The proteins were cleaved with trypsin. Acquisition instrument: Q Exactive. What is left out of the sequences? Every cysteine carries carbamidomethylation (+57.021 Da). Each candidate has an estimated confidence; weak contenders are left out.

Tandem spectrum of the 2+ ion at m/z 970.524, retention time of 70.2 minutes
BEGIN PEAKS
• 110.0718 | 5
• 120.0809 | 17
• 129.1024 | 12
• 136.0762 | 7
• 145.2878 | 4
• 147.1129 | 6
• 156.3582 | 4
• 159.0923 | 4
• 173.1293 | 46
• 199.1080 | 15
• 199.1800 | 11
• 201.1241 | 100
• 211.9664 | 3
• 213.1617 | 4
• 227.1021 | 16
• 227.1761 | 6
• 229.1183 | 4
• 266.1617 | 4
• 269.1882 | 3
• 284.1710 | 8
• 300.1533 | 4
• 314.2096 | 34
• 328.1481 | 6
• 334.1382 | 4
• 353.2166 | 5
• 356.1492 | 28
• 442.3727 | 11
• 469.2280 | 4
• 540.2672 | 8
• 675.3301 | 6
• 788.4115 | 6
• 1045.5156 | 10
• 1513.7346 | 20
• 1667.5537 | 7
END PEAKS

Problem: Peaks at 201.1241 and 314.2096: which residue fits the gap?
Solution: Gap of 113.0855 observed, consistent with residue mass 113.0841 for leucine or isoleucine (L/I).

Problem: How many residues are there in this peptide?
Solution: Residue count: 16.

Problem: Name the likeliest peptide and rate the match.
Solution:
  SLLLPEELAWLNNYHK 0.99

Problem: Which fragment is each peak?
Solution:
201.1241,b2
173.1293,a2
314.2096,b3
1513.7346,y12
227.1021,int. PE
199.1080,int. PE-28
129.1024,y1-18
199.1800,int. LL-28
1045.5156,y8
540.2672,int. PEELA
284.1710,y2
136.0762,imm(Y)
675.3301,y5
227.1761,int. LL
147.1129,y1
788.4115,y6
110.0718,imm(H)
159.0923,imm(W)
469.2280,int. LPEE
266.1617,y2-18

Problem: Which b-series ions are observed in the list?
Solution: b2 and b3.

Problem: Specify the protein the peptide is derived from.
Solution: Aminopeptidase P family protein (FUT82_13130, A0A0B7GR24, Treponema phagedenis), residues 546 to 561.